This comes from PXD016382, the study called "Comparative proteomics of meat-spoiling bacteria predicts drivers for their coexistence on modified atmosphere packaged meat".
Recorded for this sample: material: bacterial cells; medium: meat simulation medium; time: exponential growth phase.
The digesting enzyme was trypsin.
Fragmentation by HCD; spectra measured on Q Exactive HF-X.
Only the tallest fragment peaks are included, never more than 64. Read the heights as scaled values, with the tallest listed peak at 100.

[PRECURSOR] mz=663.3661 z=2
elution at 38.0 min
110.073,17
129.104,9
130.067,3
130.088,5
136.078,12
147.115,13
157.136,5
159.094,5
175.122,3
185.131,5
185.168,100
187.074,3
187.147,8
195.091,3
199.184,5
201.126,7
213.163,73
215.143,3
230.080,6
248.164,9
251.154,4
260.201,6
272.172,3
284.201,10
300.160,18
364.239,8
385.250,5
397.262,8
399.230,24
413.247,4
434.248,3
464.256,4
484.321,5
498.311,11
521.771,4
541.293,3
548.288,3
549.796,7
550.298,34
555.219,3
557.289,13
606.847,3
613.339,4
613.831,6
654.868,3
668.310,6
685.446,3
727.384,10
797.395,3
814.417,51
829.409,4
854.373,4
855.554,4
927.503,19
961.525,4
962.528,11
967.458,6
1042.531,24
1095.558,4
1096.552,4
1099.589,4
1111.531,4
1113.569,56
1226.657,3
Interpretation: VLADISNDTHLK (confident)
Molecular formula: C57H96N16O20 | Calculated monoisotopic mass: 1324.6987 Da | Precursor mass error: +14.3 ppm | Cleavages seen: 11 of 11 | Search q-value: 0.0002 | Protein match: DNA polymerase I (polA, A0AAW8R8W9) | Location: 670-681 | Taxon: Carnobacterium divergens | Precursor neutral mass: 1324.718 Da | Residues the ladder does not order: none
Annotated peaks:
110.073,17 (Imm-H)
129.104,9 (y1-18)
130.067,3 (?)
130.088,5 (y1-17)
136.078,12 (?)
147.115,13 (y1)
157.136,5 (internal LA-28)
159.094,5 (?)
175.122,3 (?)
185.131,5 (internal LA)
185.168,100 (a2)
187.074,3 (internal AD)
187.147,8 (?)
195.091,3 (?)
199.184,5 (?)
201.126,7 (internal IS)
213.163,73 (b2)
215.143,3 (?)
230.080,6 (internal ND)
248.164,9 (?)
251.154,4 (internal HL)
260.201,6 (y2)
272.172,3 (?)
284.201,10 (b3)
300.160,18 (internal LAD)
364.239,8 (?)
385.250,5 (?)
397.262,8 (y3)
399.230,24 (b4)
413.247,4 (internal LADI)
434.248,3 (?)
464.256,4 (y8(2+))
484.321,5 (?)
498.311,11 (y4)
521.771,4 (y9(2+))
541.293,3 (?)
548.288,3 (y10-18(2+))
549.796,7 (?)
550.298,34 (?)
555.219,3 (?)
557.289,13 (y10(2+))
606.847,3 (?)
613.339,4 (y5)
613.831,6 (y11(2+))
654.868,3 (?)
668.310,6 (?)
685.446,3 (?)
727.384,10 (y6)
797.395,3 (y7-17)
814.417,51 (y7)
829.409,4 (?)
854.373,4 (?)
855.554,4 (?)
927.503,19 (y8)
961.525,4 (?)
962.528,11 (?)
967.458,6 (?)
1042.531,24 (y9)
1095.558,4 (y10-18)
1096.552,4 (y10-17)
1099.589,4 (?)
1111.531,4 (?)
1113.569,56 (y10)
1226.657,3 (y11)